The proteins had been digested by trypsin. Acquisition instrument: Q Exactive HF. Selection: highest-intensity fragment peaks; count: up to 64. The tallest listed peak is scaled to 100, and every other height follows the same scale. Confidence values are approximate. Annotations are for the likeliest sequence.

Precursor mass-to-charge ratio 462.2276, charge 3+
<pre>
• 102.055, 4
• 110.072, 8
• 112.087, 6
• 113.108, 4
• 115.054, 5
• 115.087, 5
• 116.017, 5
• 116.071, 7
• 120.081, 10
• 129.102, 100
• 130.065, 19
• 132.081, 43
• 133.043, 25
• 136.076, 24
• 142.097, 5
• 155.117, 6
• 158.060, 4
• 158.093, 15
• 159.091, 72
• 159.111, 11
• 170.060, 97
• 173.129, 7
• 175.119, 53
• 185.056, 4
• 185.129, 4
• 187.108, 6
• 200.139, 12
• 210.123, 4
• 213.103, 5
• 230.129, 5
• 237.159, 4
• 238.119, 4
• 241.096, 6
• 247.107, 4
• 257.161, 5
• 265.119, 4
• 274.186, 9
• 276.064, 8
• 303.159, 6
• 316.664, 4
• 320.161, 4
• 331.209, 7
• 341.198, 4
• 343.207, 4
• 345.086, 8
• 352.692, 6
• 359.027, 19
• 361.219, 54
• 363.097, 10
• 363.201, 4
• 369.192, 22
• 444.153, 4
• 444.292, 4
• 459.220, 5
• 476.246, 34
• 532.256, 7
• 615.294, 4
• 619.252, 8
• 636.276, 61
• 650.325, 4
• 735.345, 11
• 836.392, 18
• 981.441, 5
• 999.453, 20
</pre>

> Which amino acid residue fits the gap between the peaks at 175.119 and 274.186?
That is a gap of 99.067, so it matches valine (V) (residue mass 99.068).

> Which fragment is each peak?
175.119	y1+ +R
274.186	y2+ +V
361.219	y3+ +S
476.246	y4+ +D
636.276	y5+ +C(+57.02)
735.345	y6+ +V
836.392	y7+ +T
999.453	y8+ +Y
650.325	b5+
158.093	y1-NH3+
257.161	y2-NH3+
343.207	y3-H2O+
459.220	y4-NH3+
619.252	y5-NH3+
981.441	y8-H2O+
369.192	b3-NH3+
532.256	b4-NH3+
316.664	b5-H2O++
230.129	a2+
159.111	internal SV-CO
187.108	internal SV
200.139	internal AK
247.107	internal YT-H2O
265.119	internal YT
276.064	internal C(+57.02)D
345.086	internal C(+57.02)DS-H2O
363.097	internal C(+57.02)DS
363.201	internal AKY
112.087	immonium R-NH3
133.043	immonium C(cam)
136.076	immonium Y
159.091	immonium W

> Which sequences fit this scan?
  WAKYTVC(+57.02)DSVR (very strong)

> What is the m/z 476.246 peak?
At m/z 476.246: y4+, corresponding to the last 4 residues (DSVR), charge 1+.

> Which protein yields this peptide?
Prothrombin (F2, P18292, Rattus norvegicus), residues 85 to 95.

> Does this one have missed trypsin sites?
Total missed: 1 (after K3).